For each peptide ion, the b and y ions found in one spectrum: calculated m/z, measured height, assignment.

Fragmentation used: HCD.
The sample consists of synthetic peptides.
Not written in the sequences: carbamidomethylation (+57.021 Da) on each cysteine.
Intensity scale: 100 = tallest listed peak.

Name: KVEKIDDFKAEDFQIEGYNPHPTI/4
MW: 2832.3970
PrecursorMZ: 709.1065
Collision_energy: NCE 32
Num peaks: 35
132.10 7 y1+
200.14 2 b5+++
228.17 8 b2+
233.15 8 y2+
330.20 85 y3+
339.68 2 y6++
357.21 24 b3+
414.73 5 b7++
421.21 3 y7++
467.26 38 y4+
473.58 11 b12+++
485.31 16 b4+
522.60 34 b13+++
552.31 9 b9++
564.31 97 y5+
570.79 3 y10++
587.83 8 b10++
598.39 13 b5+
678.36 24 y6+
709.86 64 b12++
713.42 15 b6+
757.37 5 b19+++
783.40 65 b13++
828.45 21 b7+
841.42 16 y7+
847.43 97 b14++
898.44 100 y8+
901.44 3 b23+++
903.97 14 b15++
975.51 16 b8+
997.00 4 b17++
1027.48 58 y9+
1103.61 6 b9+
1140.57 20 y10+
1174.65 3 b10+

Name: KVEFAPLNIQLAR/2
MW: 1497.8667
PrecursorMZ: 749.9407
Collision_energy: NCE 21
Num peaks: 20
175.12 3 y1+
228.17 10 b2+
246.16 3 y2+
357.21 15 b3+
462.78 3 y8++
487.30 3 y4+
504.28 12 b4+
575.32 66 b5+
600.38 3 y5+
636.36 3 y11++
685.89 10 y12++
714.43 4 y6+
924.56 100 y8+
995.60 22 y9+
1012.58 3 b9+
1142.67 22 y10+
1253.73 2 b11+
1271.71 33 y11+
1324.76 2 b12+
1370.78 15 y12+

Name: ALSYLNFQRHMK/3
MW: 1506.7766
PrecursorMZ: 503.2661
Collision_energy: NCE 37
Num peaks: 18
147.11 34 y1+
185.13 71 b2+
272.16 7 b3+
278.15 41 y2+
350.19 2 y5++
415.21 27 y3+
423.72 13 y6++
480.75 40 y7++
537.29 61 y8++
571.31 27 y4+
618.82 29 y9++
662.33 97 y10++
699.37 37 y5+
718.88 7 y11++
846.44 56 y6+
960.48 100 y7+
1073.57 51 y8+
1236.63 3 y9+

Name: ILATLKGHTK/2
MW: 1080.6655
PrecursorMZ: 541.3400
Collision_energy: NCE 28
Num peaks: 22
147.11 6 y1+
227.18 44 b2+
248.16 11 y2+
298.21 10 b3+
385.22 2 y3+
392.74 8 y7++
399.26 7 b4+
417.76 1 b8++
428.26 47 y8++
442.24 15 y4+
468.29 4 b9++
484.80 51 y9++
512.34 2 b5+
570.34 18 y5+
640.44 1 b6+
683.42 14 y6+
697.46 2 b7+
784.47 29 y7+
834.52 8 b8+
855.50 100 y8+
935.57 7 b9+
968.59 10 y9+

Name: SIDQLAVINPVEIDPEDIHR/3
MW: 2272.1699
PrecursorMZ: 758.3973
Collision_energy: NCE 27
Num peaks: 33
175.12 9 y1+
201.12 54 b2+
312.18 6 y2+
316.15 23 b3+
383.70 26 y6++
425.26 11 y3+
441.21 10 y7++
444.21 31 b4+
497.75 4 y8++
540.29 15 y4+
557.29 27 b5+
562.27 5 y9++
628.33 19 b6+
660.33 80 y11++
669.33 7 y5+
717.35 55 y12++
727.40 13 b7+
766.38 100 y6+
773.90 37 y13++
823.43 36 y14++
840.48 9 b8+
858.95 75 y15++
881.41 52 y7+
915.49 24 y16++
954.53 14 b9+
979.52 7 y17++
994.50 34 y8+
1037.03 29 y18++
1123.54 57 y9+
1222.61 8 y10+
1319.66 43 y11+
1433.70 17 y12+
1546.79 6 y13+

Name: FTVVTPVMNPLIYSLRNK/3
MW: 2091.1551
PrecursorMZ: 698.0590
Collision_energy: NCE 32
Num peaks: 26
147.11 17 y1+
249.12 34 b2+
261.16 5 y2+
348.19 13 b3+
417.26 5 y3+
447.26 9 b4+
447.26 9 y7++
548.31 5 b5+
552.33 9 y9++
609.35 10 y10++
617.37 16 y5+
674.87 16 y11++
724.41 9 y12++
772.93 100 y13++
780.44 45 y6+
823.46 61 y14++
872.99 11 y15++
875.47 4 b8+
893.52 27 y7+
922.53 7 y16++
1006.60 6 y8+
1103.66 77 y9+
1217.70 33 y10+
1348.74 26 y11+
1544.86 6 y13+
1645.91 3 y14+

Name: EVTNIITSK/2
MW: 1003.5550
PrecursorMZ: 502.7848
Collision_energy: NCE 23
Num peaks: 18
147.11 9 y1+
229.12 33 b2+
234.14 28 y2+
281.18 1 y5++
330.17 3 b3+
335.19 100 y3+
338.21 4 y6++
388.73 53 y7++
438.26 4 y8++
444.21 2 b4+
448.28 100 y4+
557.29 4 b5+
561.36 31 y5+
670.38 1 b6+
675.40 28 y6+
771.42 1 b7+
776.45 68 y7+
875.52 1 y8+

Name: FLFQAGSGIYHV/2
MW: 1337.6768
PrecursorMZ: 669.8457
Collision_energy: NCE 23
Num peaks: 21
255.15 10 y2+
261.16 79 b2+
408.23 23 b3+
418.21 12 y3+
466.24 8 y9++
536.29 17 b4+
539.77 77 y10++
588.31 16 y5+
596.31 6 y11++
607.32 26 b5+
611.31 9 b11++
664.35 4 b6+
675.35 14 y6+
732.37 98 y7+
751.38 4 b7+
803.40 100 y8+
921.48 2 b9+
931.46 46 y9+
1078.53 82 y10+
1084.55 2 b10+
1191.62 4 y11+

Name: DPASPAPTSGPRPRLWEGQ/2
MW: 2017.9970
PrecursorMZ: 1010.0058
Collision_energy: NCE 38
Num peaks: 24
147.08 4 y1+
204.10 3 y2+
213.09 12 b2+
284.12 17 b3+
333.14 1 y3+
371.16 7 b4+
468.21 1 b5+
519.22 1 y4+
539.25 2 b6+
569.81 1 y9++
598.32 2 y10++
641.84 2 y11++
694.36 1 b14++
740.89 5 y13++
776.40 2 y14++
788.40 1 y6+
824.93 13 y15++
868.45 7 y16++
885.46 10 y7+
903.97 4 y17++
908.46 1 b17++
952.49 100 y18++
1138.61 1 y9+
1480.77 1 y13+

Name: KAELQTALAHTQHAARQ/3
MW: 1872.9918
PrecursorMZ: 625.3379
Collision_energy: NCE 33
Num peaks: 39
147.08 76 y1+
200.14 32 b2+
291.66 14 y5++
303.18 13 y2+
329.18 27 b3+
336.19 4 b6++
371.71 4 b7++
374.21 24 y3+
406.21 26 y7++
442.27 14 b4+
445.25 45 y4+
474.74 50 y8++
510.26 27 y9++
532.30 16 b10++
566.80 20 y10++
570.32 10 b5+
582.31 83 y5+
582.82 15 b11++
602.32 32 y11++
646.85 12 b12++
652.84 64 y12++
671.37 7 b6+
710.37 100 y6+
716.87 44 y13++
742.41 20 b7+
773.42 41 y14++
811.42 87 y7+
837.94 54 y15++
855.49 12 b8+
864.47 17 b16++
873.46 99 y16++
926.53 25 b9+
948.48 47 y8+
1019.51 32 y9+
1063.59 6 b10+
1132.60 15 y10+
1164.64 4 b11+
1203.63 11 y11+
1304.68 10 y12+